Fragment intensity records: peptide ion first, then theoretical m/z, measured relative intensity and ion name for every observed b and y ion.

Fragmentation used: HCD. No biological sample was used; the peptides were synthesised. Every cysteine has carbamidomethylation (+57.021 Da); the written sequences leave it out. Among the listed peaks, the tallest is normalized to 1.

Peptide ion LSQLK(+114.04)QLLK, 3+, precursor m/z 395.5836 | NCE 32
* peak(147.11, 1.000) "y(1)"
* peak(201.12, 0.210) "b(2)"
* peak(260.20, 0.630) "y(2)"
* peak(329.18, 0.270) "b(3)"
* peak(373.28, 0.280) "y(3)"
* peak(428.78, 0.040) "y(6)++"
* peak(442.27, 0.090) "b(4)"
* peak(501.34, 0.420) "y(4)"
* peak(684.40, 0.040) "b(5)"
* peak(743.48, 0.500) "y(5)"
* peak(856.56, 0.490) "y(6)"

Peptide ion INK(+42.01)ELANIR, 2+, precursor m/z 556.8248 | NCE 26
* peak(175.12, 0.120) "y(1)"
* peak(228.13, 0.340) "b(2)"
* peak(288.20, 0.110) "y(2)"
* peak(398.24, 0.430) "b(3)"
* peak(402.25, 0.210) "y(3)"
* peak(443.26, 0.570) "y(7)++"
* peak(473.28, 0.550) "y(4)"
* peak(527.28, 0.200) "b(4)"
* peak(586.37, 0.750) "y(5)"
* peak(640.37, 0.050) "b(5)"
* peak(715.41, 1.000) "y(6)"
* peak(825.45, 0.030) "b(7)"
* peak(885.52, 0.970) "y(7)"
* peak(999.56, 0.220) "y(8)"

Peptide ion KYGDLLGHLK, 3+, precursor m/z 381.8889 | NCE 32
* peak(147.11, 0.150) "y(1)"
* peak(199.13, 0.050) "y(3)++"
* peak(227.64, 0.070) "y(4)++"
* peak(260.20, 0.400) "y(2)"
* peak(284.18, 0.050) "y(5)++"
* peak(292.17, 0.040) "b(2)"
* peak(349.19, 0.120) "b(3)"
* peak(397.26, 0.180) "y(3)"
* peak(454.28, 1.000) "y(4)"
* peak(464.21, 0.500) "b(4)"
* peak(508.28, 0.020) "y(9)++"
* peak(567.36, 0.410) "y(5)"
* peak(577.30, 0.320) "b(5)"
* peak(680.45, 0.070) "y(6)"
* peak(747.40, 0.020) "b(7)"
* peak(795.47, 0.040) "y(7)"
* peak(852.49, 0.120) "y(8)"

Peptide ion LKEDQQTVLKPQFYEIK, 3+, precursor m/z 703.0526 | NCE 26
* peak(147.11, 0.177) "y(1)"
* peak(242.19, 0.294) "b(2)"
* peak(260.20, 0.294) "y(2)"
* peak(462.74, 0.235) "y(7)++"
* peak(486.26, 0.118) "b(4)"
* peak(526.79, 0.059) "y(8)++"
* peak(811.45, 0.118) "y(13)++"
* peak(868.96, 0.235) "y(14)++"
* peak(924.48, 0.941) "y(7)"
* peak(933.49, 1.000) "y(15)++"
* peak(942.49, 0.118) "b(8)"
* peak(997.53, 0.118) "y(16)++"
* peak(1052.58, 0.059) "y(8)"
* peak(1055.57, 0.177) "b(9)"
* peak(1165.66, 0.059) "y(9)"

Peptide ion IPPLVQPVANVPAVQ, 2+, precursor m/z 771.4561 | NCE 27
* peak(147.08, 0.370) "y(1)"
* peak(211.14, 0.030) "b(2)"
* peak(246.14, 0.320) "y(2)"
* peak(308.20, 0.020) "b(3)"
* peak(317.18, 0.010) "y(3)"
* peak(414.23, 1.000) "y(4)"
* peak(421.28, 0.020) "b(4)"
* peak(513.30, 0.050) "y(5)"
* peak(520.35, 0.090) "b(5)"
* peak(648.41, 0.250) "b(6)"
* peak(698.38, 0.020) "y(7)"
* peak(745.46, 0.010) "b(7)"
* peak(844.53, 0.080) "b(8)"
* peak(894.50, 0.070) "y(9)"
* peak(915.57, 0.090) "b(9)"
* peak(1029.61, 0.200) "b(10)"
* peak(1128.68, 0.800) "b(11)"
* peak(1296.77, 0.160) "b(13)"
* peak(1395.84, 0.140) "b(14)"

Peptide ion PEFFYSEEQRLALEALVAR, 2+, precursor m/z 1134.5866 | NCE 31
* peak(175.12, 0.950) "y(1)"
* peak(227.10, 0.410) "b(2)"
* peak(246.16, 0.100) "y(2)"
* peak(345.22, 0.150) "y(3)"
* peak(374.17, 0.450) "b(3)"
* peak(458.31, 0.070) "y(4)"
* peak(521.24, 0.160) "b(4)"
* peak(529.35, 0.910) "y(5)"
* peak(620.38, 0.550) "y(11)++"
* peak(658.39, 0.160) "y(6)"
* peak(684.30, 0.060) "b(5)"
* peak(684.90, 0.260) "y(12)++"
* peak(749.35, 0.050) "b(12)++"
* peak(792.94, 0.080) "y(14)++"
* peak(805.90, 0.070) "b(13)++"
* peak(842.51, 0.280) "y(8)"
* peak(870.42, 0.090) "b(14)++"
* peak(874.47, 0.160) "y(15)++"
* peak(905.94, 0.320) "b(15)++"
* peak(948.00, 0.080) "y(16)++"
* peak(955.59, 0.230) "y(9)"
* peak(1021.54, 1.000) "y(17)++"
* peak(1029.42, 0.160) "b(8)"
* peak(1239.75, 0.200) "y(11)"
* peak(1739.83, 0.060) "b(14)"

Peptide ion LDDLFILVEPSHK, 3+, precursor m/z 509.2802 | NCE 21
* peak(147.11, 0.030) "y(1)"
* peak(229.12, 0.430) "b(2)"
* peak(234.63, 0.040) "y(4)++"
* peak(284.17, 0.010) "y(2)"
* peak(299.15, 0.020) "y(5)++"
* peak(344.15, 0.170) "b(3)"
* peak(348.69, 0.100) "y(6)++"
* peak(371.20, 0.010) "y(3)"
* peak(405.23, 0.150) "y(7)++"
* peak(457.23, 0.060) "b(4)"
* peak(461.77, 0.070) "y(8)++"
* peak(468.26, 0.400) "y(4)"
* peak(535.31, 0.240) "y(9)++"
* peak(591.85, 0.130) "y(10)++"
* peak(597.30, 0.330) "y(5)"
* peak(604.30, 0.240) "b(5)"
* peak(649.36, 0.930) "y(11)++"
* peak(696.37, 0.450) "y(6)"
* peak(706.87, 1.000) "y(12)++"
* peak(717.38, 0.310) "b(6)"
* peak(809.45, 0.280) "y(7)"
* peak(830.47, 0.140) "b(7)"
* peak(922.54, 0.080) "y(8)"
* peak(929.53, 0.020) "b(8)"
* peak(1069.60, 0.020) "y(9)"

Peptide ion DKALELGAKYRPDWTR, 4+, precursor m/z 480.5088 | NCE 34
* peak(175.12, 1.000) "y(1)"
* peak(244.13, 0.800) "b(2)"
* peak(276.17, 0.053) "y(2)"
* peak(279.15, 0.093) "b(5)++"
* peak(315.17, 0.653) "b(3)"
* peak(337.67, 0.027) "y(5)++"
* peak(374.53, 0.040) "y(8)+++"
* peak(398.21, 0.107) "y(9)+++"
* peak(415.72, 0.027) "y(6)++"
* peak(417.22, 0.200) "y(10)+++"
* peak(428.25, 0.360) "b(4)"
* peak(454.91, 0.467) "y(11)+++"
* peak(462.25, 0.293) "y(3)"
* peak(497.25, 0.333) "y(7)++"
* peak(497.93, 0.120) "y(12)+++"
* peak(535.62, 0.293) "y(13)+++"
* peak(545.30, 0.027) "b(10)++"
* peak(557.29, 0.147) "b(5)"
* peak(559.30, 0.453) "y(14)+++"
* peak(561.30, 0.307) "y(8)++"
* peak(582.31, 0.027) "b(15)+++"
* peak(596.81, 0.253) "y(9)++"
* peak(625.33, 0.894) "y(10)++"
* peak(681.87, 0.453) "y(11)++"
* peak(746.39, 0.533) "y(12)++"
* peak(802.93, 0.067) "y(13)++"